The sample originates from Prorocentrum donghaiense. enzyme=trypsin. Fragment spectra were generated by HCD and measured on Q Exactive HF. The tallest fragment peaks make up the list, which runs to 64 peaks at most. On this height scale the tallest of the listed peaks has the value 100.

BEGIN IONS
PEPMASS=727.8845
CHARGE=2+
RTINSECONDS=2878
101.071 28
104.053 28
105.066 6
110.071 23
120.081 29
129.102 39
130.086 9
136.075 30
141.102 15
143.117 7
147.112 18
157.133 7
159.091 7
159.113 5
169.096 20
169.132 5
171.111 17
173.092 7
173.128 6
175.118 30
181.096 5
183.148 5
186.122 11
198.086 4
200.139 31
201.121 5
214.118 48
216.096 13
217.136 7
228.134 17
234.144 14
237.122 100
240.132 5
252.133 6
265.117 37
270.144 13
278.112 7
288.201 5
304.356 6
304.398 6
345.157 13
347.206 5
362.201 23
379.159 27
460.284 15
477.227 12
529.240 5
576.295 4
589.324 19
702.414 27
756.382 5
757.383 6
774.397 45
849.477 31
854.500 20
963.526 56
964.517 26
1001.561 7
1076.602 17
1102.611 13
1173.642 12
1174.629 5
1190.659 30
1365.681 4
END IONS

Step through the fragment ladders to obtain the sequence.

The neutral mass of the precursor (m/z 727.8845, 2+) is 1453.754 Da.

Stepping through the y ions from the C-terminus, beginning from water plus a proton (19.018):
y1 175.118: +156.100 = R
y3 347.206: +172.088 = a gap consistent with A + T
y4 460.284: +113.078 = L/I
y5 589.324: +129.040 = E
y6 702.414: +113.090 = L/I
y7 849.477: +147.063 = F
y8 963.526: +114.049 = N
y9 1076.602: +113.076 = L/I
y10 1190.659: +114.057 = N
Difference between MH+ and the last y ion: 264.10 = a gap consistent with T + Y

b series, N-terminal residue first, counted from a proton (1.007):
b2 265.117: +264.110 = a gap consistent with T + Y
b3 379.159: +114.042 = N

What the steps support is [264.110]NLNFLEL[172.088]R; they leave the rest open. L is written for L/I.

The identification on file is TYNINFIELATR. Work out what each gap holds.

264.110 Da is TY, whose residues add up to 264.111.
172.088 Da is AT, whose residues add up to 172.085.
The whole peptide comes to 1453.757 Da, against 1453.754 measured.

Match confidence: near certain, 99%
Fragment assignments:
120.081: immonium F
136.075: immonium Y
173.092: int(AT)
175.118: y1+
200.139: int(NI-CO)
228.134: int(NI)
237.122: a2+
265.117: b2+
278.112: int(YN)
347.206: y3+
379.159: b3+
460.284: y4+
589.324: y5+
702.414: y6+
849.477: y7+
963.526: y8+
1076.602: y9+
1173.642: y10-NH3+
1190.659: y10+